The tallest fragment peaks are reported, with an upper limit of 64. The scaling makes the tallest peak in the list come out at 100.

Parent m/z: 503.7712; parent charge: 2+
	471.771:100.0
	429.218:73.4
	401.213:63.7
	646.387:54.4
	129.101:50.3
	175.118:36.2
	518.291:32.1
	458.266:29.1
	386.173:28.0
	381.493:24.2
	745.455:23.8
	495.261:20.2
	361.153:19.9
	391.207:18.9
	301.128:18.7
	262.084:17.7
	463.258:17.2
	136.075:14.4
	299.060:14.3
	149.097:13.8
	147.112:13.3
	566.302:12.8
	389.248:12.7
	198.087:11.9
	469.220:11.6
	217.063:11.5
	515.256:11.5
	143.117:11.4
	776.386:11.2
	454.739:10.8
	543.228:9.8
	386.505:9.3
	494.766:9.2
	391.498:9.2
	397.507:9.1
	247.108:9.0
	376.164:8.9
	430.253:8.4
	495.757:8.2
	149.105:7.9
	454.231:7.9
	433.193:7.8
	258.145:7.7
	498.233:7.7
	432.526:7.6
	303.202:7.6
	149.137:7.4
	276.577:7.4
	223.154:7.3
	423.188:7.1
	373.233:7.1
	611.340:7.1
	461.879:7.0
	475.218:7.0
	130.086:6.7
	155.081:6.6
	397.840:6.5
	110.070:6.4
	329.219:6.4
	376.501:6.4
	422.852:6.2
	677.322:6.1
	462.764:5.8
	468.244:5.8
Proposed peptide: M[Oxidation]NVKETIR (prob. 0.99)
Chemical formula: C41H75N13O14S; Monoisotopic mass: 1005.5277 Da; Intensity explained: 34%; Backbone bonds with an ion: 6 of 7; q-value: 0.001; Protein's organism: [Clostridium] asparagiforme; Order not shown by the fragments: T6-I7
Assigned peaks:
ion	m/z
y(1)	175.118
b(2)-CH4SO	198.087
b(2)	262.084
b(3)	361.153
y(6)++	373.233
y(3)	389.248
y(7)++	430.253
p-CH4SO++	471.771
p-H2O++	494.766
p-NH3++	495.261
y(4)	518.291
y(5)	646.387
y(6)	745.455

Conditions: Experimental condition: material: cell lysate; treatment: vehicle (DMSO); time: 4 h. Digest: trypsin. The mass spectrometer was Orbitrap Fusion.